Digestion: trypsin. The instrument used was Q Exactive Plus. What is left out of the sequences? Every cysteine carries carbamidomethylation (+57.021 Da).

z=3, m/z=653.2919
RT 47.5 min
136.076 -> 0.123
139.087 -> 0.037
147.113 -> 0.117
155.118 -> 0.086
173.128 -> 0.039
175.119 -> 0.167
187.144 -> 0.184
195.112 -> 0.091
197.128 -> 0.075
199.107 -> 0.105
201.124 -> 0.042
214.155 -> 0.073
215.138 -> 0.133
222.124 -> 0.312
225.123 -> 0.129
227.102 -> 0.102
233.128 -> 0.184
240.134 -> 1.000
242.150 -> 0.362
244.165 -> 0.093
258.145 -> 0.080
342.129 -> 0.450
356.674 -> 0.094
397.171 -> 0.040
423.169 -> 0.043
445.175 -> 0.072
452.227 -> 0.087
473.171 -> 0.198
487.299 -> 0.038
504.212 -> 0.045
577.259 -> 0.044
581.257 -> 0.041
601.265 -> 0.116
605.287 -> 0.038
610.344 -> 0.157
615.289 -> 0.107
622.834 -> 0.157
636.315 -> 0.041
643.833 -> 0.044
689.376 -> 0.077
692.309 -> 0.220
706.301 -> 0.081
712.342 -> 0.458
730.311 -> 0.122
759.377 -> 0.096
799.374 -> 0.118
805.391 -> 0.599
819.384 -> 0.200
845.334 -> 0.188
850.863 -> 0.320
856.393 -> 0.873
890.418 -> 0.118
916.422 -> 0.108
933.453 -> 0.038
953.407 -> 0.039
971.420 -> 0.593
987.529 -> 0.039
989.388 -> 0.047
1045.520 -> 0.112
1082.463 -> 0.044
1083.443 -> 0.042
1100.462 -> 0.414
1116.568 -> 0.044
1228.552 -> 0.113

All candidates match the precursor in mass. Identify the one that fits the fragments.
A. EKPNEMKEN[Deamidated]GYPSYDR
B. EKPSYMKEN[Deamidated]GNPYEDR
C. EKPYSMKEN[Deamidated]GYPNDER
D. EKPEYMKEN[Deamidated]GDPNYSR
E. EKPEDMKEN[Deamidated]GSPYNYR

The answer is E. b and y ions that find a matching peak: 3 for A, 5 for B, 5 for C, 4 for D and 13 for E.

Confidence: firm
Ions assigned: 175.119: y1 | 452.227: y3 | 615.289: y4 | 712.342: y5 | 356.674: y5++ | 799.374: y6 | 856.393: y7 | 971.420: y8 | 1100.462: y9 | 1228.552: y10 | 850.863: y14++ | 258.145: b2 | 730.311: b6 | 953.407: y8-H2O | 1082.463: y9-H2O | 1083.443: y9-NH3 | 240.134: b2-H2O | 581.257: b5-H2O | 199.107: PE-CO internal | 227.102: PE internal | 342.129: PED internal | 473.171: PEDM internal | 504.212: EDMK internal | 601.265: PEDMK internal | 136.076: imm(Y)